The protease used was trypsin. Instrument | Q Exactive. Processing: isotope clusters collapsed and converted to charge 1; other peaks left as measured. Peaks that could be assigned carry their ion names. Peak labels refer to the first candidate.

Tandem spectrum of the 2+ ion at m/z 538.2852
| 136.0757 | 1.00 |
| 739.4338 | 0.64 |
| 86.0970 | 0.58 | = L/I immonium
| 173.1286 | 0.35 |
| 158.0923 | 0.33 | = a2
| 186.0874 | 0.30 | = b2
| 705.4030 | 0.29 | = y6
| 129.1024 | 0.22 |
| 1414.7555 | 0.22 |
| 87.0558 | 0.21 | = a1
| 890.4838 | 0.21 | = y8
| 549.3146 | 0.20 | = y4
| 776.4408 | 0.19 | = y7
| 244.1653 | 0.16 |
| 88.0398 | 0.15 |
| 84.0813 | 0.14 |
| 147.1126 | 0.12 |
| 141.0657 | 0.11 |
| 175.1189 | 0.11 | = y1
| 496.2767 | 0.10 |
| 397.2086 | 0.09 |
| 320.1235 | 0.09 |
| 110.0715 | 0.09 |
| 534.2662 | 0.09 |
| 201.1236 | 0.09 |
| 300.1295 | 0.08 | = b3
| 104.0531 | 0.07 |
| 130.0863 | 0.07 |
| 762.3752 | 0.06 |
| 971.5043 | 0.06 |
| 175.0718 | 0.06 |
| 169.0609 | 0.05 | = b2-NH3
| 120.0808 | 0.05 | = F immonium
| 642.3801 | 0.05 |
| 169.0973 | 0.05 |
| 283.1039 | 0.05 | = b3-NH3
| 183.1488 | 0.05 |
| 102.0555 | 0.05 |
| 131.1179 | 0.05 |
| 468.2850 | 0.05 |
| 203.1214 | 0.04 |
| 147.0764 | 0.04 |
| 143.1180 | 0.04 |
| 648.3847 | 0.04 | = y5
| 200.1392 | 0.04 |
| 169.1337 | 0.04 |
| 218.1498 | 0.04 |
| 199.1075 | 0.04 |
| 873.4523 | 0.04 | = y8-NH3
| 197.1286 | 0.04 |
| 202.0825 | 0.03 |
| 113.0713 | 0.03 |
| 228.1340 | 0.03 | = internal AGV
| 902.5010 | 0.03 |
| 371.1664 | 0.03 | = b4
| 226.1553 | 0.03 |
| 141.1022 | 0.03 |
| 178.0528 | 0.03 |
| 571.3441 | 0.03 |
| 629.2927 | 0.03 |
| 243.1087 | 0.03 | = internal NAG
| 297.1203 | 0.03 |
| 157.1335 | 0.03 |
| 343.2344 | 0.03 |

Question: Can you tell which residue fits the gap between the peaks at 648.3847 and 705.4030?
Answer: A residue mass of 57.0215, that of glycine (G), matches the observed gap of 57.0183.

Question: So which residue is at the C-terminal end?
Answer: It is arginine (R).

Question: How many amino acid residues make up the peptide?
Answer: 10 amino acid residues.

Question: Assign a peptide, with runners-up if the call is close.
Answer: NANAGVFNLR (99%)